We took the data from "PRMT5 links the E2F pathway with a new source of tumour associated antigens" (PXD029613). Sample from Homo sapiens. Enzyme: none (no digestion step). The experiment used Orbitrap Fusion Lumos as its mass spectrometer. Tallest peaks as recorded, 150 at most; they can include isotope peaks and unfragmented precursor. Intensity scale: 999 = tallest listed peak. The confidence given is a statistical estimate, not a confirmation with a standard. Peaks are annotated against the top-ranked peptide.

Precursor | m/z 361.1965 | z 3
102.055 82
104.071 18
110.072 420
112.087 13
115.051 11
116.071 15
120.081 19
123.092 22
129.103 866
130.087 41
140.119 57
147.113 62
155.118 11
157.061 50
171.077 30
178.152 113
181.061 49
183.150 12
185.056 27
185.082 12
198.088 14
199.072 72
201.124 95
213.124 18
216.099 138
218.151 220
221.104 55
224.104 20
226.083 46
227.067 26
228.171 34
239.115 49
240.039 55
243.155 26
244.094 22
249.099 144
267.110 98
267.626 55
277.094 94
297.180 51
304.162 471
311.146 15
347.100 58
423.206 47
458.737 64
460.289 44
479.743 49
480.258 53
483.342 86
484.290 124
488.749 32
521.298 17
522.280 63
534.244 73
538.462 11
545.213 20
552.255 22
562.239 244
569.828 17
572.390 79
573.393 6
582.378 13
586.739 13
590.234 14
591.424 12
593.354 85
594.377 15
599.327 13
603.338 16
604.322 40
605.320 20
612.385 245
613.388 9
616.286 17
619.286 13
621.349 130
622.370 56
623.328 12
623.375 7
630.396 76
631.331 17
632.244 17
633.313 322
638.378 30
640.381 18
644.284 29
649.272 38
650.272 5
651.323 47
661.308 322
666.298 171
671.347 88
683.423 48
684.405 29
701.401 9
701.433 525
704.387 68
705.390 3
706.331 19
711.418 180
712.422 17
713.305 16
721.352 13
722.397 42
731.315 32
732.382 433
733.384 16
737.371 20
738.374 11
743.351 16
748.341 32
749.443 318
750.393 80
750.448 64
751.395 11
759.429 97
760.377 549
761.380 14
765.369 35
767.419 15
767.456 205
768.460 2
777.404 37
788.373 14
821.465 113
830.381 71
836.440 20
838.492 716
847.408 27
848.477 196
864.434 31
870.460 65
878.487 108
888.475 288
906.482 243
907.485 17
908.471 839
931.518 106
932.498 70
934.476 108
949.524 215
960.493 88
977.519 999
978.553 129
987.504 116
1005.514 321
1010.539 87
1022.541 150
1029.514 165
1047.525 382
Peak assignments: {"102.055": "immonium E", "110.072": "immonium H", "112.087": "immonium R-17", "201.124": "y2-17", "216.099": "a2", "218.151": "y2", "226.083": "b2-18", "227.067": "b2-17", "244.094": "b2", "483.342": "int(RVVK)", "484.290": "int(ERVV)", "522.280": "int(HERV)", "552.255": "int(EHER)", "572.390": "y5", "573.393": "y5 iso1", "649.272": "b5-17", "650.272": "b5-17 iso1", "666.298": "b5", "683.423": "y6-18", "684.405": "y6-17", "701.433": "y6", "737.371": "a6", "738.374": "a6 iso1", "748.341": "b6-17", "765.369": "b6", "821.465": "y7-17", "836.440": "a7", "838.492": "y7", "847.408": "b7-17", "864.434": "b7", "949.524": "y8-18"}
Proposed sequence: NEHERVVKA
Confidence: 0.99
PTMs: none; Theoretical neutral mass: 1080.5676 Da; Error: +0.1 ppm; Matched intensity: 23%; Backbone bonds with an ion: 6 of 8; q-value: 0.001; Protein: Catenin delta-1 (CTNND1, O60716); Species: Homo sapiens; Measured neutral mass: 1080.568 Da; Residues the ladder does not order: N1-E2, K8-A9